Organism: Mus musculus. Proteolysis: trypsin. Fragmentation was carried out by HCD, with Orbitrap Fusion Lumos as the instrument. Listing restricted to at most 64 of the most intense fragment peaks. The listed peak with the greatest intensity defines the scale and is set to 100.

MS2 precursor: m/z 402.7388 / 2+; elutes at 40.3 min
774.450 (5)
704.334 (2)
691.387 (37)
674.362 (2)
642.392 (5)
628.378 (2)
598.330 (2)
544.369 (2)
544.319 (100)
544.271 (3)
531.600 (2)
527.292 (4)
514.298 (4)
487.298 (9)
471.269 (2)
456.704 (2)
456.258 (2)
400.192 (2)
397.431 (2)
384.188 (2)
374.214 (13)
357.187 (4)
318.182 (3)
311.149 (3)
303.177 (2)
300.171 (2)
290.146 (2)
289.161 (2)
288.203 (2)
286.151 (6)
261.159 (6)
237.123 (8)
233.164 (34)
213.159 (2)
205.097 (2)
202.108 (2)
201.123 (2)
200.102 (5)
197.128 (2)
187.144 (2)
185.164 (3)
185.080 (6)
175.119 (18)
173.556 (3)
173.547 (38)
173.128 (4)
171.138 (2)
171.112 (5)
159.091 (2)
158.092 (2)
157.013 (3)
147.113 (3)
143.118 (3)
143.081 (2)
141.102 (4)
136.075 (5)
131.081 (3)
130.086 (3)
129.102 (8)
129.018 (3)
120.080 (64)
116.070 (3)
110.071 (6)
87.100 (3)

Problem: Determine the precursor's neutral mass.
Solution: 803.463 Da, from (m/z − 1.00728) × 2.

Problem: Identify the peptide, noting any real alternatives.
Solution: LFGLAQR (confident, 99%)

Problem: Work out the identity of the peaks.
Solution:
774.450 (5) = ?
704.334 (2) = ?
691.387 (37) = y6
674.362 (2) = y6-NH3
642.392 (5) = ?
628.378 (2) = ?
598.330 (2) = ?
544.369 (2) = ?
544.319 (100) = y5
544.271 (3) = ?
531.600 (2) = ?
527.292 (4) = y5-NH3
514.298 (4) = ?
487.298 (9) = y4
471.269 (2) = ?
456.704 (2) = ?
456.258 (2) = ?
400.192 (2) = ?
397.431 (2) = ?
384.188 (2) = ?
374.214 (13) = y3
357.187 (4) = y3-NH3
318.182 (3) = b3
311.149 (3) = ?
303.177 (2) = y2
300.171 (2) = b3-H2O
290.146 (2) = ?
289.161 (2) = ?
288.203 (2) = ?
286.151 (6) = y2-NH3
261.159 (6) = b2
237.123 (8) = ?
233.164 (34) = a2
213.159 (2) = ?
205.097 (2) = int(FG)
202.108 (2) = ?
201.123 (2) = ?
200.102 (5) = int(AQ)
197.128 (2) = ?
187.144 (2) = ?
185.164 (3) = ?
185.080 (6) = ?
175.119 (18) = y1
173.556 (3) = ?
173.547 (38) = ?
173.128 (4) = ?
171.138 (2) = ?
171.112 (5) = int(GL)
159.091 (2) = ?
158.092 (2) = y1-NH3
157.013 (3) = ?
147.113 (3) = ?
143.118 (3) = int(GL-CO)
143.081 (2) = ?
141.102 (4) = ?
136.075 (5) = ?
131.081 (3) = ?
130.086 (3) = ?
129.102 (8) = ?
129.018 (3) = ?
120.080 (64) = immonium F
116.070 (3) = ?
110.071 (6) = ?
87.100 (3) = ?

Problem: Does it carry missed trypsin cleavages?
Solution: None were missed.